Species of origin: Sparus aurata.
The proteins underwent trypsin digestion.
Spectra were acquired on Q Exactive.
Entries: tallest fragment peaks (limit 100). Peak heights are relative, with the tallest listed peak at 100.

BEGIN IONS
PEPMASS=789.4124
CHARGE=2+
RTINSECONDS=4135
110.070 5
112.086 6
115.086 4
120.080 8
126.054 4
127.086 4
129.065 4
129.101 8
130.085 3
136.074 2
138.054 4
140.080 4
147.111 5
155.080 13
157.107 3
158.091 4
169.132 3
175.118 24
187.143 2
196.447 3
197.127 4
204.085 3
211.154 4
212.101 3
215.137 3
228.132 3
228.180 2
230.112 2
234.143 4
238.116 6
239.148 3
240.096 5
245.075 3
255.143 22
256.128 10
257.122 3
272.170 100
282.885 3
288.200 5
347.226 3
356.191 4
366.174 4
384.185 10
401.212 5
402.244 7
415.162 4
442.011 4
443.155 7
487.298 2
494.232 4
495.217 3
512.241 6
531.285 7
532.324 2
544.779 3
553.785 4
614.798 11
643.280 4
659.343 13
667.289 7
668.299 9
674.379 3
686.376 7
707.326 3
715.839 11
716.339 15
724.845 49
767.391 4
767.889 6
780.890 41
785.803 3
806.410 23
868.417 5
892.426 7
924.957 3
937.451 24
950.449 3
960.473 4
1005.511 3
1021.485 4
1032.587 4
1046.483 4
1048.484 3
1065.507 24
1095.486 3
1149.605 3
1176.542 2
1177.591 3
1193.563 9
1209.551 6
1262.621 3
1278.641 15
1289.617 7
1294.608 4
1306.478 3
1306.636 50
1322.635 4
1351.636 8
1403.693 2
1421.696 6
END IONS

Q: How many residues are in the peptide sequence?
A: Length: 13 residues.

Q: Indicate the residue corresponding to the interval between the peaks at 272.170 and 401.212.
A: Delta = 129.042; match: glutamate (E) (residue mass 129.043).

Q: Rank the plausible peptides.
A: RVLYAC(cam)ELTAEPR (prob. 99%)

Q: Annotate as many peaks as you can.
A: 112.086: immonium R-NH3, 136.074: immonium Y, 157.107: y1-H2O, 158.091: y1-NH3, 175.118: y1, 187.143: int LT-CO, 197.127: int LT-H2O, 215.137: int LT, 228.180: a2, 239.148: b2-NH3, 255.143: y2-NH3, 272.170: y2, 384.185: y3-NH3, 401.212: y3, 532.324: b4, 544.779: b9-H2O++, 553.785: b9++, 686.376: y6, 780.890: prec-NH3++, 892.426: b7, 1005.511: b8, 1046.483: y9, 1149.605: a10, 1177.591: b10, 1209.551: y10, 1278.641: a11, 1289.617: b11-NH3, 1306.636: b11, 1322.635: y11, 1403.693: b12, 1421.696: y12
Likely interfering peptide: GAPGTQQMFQENIR (2+, m/z 788.88): 129.065: b2, 288.200: y2, 402.244: y3, 512.241: b6, 531.285: y4, 659.343: y5, 806.410: y6, 937.451: y7, 1065.507: y8, 1193.563: y9, 1294.608: y10, 1351.636: y11